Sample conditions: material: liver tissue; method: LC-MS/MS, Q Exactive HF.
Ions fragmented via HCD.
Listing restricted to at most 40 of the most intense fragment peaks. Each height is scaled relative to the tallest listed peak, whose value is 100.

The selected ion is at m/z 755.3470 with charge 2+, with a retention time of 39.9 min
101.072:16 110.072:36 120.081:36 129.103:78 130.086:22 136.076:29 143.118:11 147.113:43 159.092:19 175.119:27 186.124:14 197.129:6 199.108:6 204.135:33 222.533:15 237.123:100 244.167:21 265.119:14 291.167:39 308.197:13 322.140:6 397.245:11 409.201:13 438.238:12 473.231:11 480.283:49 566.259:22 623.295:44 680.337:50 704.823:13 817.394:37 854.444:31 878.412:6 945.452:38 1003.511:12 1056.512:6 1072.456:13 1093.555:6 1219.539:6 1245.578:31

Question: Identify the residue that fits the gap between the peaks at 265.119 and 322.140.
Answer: The gap is 57.021, which matches glycine (G), residue mass 57.021.

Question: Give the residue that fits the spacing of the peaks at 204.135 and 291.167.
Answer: Peak-to-peak difference 87.032; matches serine (S), residue mass 87.032.

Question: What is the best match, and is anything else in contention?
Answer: TYGGWGAHGGGAFSGK - high, 99%

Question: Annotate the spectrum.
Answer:
110.072 H immonium
120.081 F immonium
129.103 y1-H2O
130.086 y1-NH3
136.076 Y immonium
147.113 y1
159.092 W immonium
186.124 y2-H2O
204.135 y2
237.123 a2
265.119 b2
291.167 y3
322.140 b3
409.201 y9^2
438.238 y4
473.231 y11^2
623.295 y14^2
680.337 y8
704.823 y15^2
817.394 y9
945.452 y11
1072.456 b12
1219.539 b13
1245.578 y14

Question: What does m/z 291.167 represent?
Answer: m/z 291.167, ion y3, the last 3 residues (SGK), charge 1+.

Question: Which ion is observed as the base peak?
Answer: The ion observed at m/z 237.123 is a2. It represents the first 2 residues (TY), charge 1+, minus CO.

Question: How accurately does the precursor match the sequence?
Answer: The calculated m/z comes out at 755.3471, for an error of -0.2 ppm.

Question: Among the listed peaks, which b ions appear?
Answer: b2, b3, b12 and b13.